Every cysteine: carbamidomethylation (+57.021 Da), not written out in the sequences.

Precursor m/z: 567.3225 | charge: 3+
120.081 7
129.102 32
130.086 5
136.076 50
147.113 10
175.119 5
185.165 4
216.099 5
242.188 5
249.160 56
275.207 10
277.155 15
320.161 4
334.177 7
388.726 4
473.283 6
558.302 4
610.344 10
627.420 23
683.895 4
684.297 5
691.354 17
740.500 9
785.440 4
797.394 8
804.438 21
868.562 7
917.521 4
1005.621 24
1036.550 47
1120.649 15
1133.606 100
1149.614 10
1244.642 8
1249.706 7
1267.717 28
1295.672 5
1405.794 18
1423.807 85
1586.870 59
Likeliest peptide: IYGVFDHQLPAALKK [very strong, 99%]
Mods: none
Monoisotopic mass: 1698.9457 Da
Intensity explained: 64%
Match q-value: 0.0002
Protein match: Phragmoplastin DRP1C (DRP1C, Q8LF21)
Species: Arabidopsis thaliana
Neutral mass: 1698.946 Da
Peaks accounted for: immonium F at 120.081; y1-H2O at 129.102; y1-NH3 at 130.086; immonium Y at 136.076; y1 at 147.113; LK internal at 242.188; a2 at 249.160; y2 at 275.207; b2 at 277.155; YGV internal at 320.161; b3 at 334.177; y6 at 627.420; y12++ at 683.895; y7 at 740.500; y8 at 868.562; y9 at 1005.621; y10 at 1120.649; y11-H2O at 1249.706; y11 at 1267.717; y13-H2O at 1405.794; y13 at 1423.807; y14 at 1586.870

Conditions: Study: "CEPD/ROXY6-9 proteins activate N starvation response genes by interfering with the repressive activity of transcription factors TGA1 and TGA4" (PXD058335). Taxon: Arabidopsis thaliana. Cleavage enzyme: trypsin. Source instrument: Q Exactive HF. Note that fragments of known charge are reported as if singly charged.